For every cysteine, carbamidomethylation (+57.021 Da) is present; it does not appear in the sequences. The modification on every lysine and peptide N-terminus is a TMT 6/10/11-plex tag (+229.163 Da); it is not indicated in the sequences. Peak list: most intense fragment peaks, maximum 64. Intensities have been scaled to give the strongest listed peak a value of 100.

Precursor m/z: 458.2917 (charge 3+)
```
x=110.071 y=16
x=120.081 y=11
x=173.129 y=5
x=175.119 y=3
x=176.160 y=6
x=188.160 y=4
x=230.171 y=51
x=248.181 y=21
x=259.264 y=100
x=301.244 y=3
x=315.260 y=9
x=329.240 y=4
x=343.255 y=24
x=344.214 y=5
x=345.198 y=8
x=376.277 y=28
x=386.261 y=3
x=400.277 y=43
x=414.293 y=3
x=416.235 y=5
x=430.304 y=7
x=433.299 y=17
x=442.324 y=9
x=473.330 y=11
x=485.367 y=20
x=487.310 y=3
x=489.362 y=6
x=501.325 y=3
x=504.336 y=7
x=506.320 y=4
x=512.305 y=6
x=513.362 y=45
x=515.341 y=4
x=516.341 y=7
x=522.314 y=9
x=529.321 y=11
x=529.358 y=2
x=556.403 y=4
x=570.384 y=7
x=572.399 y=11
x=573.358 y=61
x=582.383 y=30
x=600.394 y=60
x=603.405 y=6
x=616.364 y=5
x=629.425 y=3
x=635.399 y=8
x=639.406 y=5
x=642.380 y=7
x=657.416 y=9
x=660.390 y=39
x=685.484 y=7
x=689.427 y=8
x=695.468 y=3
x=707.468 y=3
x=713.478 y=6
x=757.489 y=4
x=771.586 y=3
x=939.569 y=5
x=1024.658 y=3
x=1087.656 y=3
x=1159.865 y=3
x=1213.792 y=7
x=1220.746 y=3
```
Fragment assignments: y1 +K (376.277), y2 +G (433.299), y3 +T[-18.0106] (516.341), y4 +G (573.358), y5 +S (660.390), b1 +L (343.255), b2 +G (400.277), b3 +I (513.362), b4 +S (600.394), b5 +L (713.478), y5-H2O (642.380), b4-H2O (582.383), b5-H2O (695.468), a1 (315.260), a3 (485.367), a4 (572.399), a5 (685.484), cleaved tag (230.171)
Suggested sequence: LGISLSGT[-18.0106]GK
Confidence: 90%
Chemical formula: C56[13C]8H111N13[15N]2O17
Calculated mass: 1371.8491 Da
Error: +3.0 ppm
Intensity explained: 56%
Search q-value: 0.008
From protein: Small ribosomal subunit protein uS4 (rpsD, P21466)
Location: 15-24
Order not fixed by the main ion series: none

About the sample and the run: Material from Bacillus subtilis PY79 was analysed. Recorded for this sample: strain: PY79; material: mature spores; extract: high pH reversed-phase peptide fraction; fraction: 7. The digest was prepared with trypsin. Spectra were acquired on Orbitrap Fusion.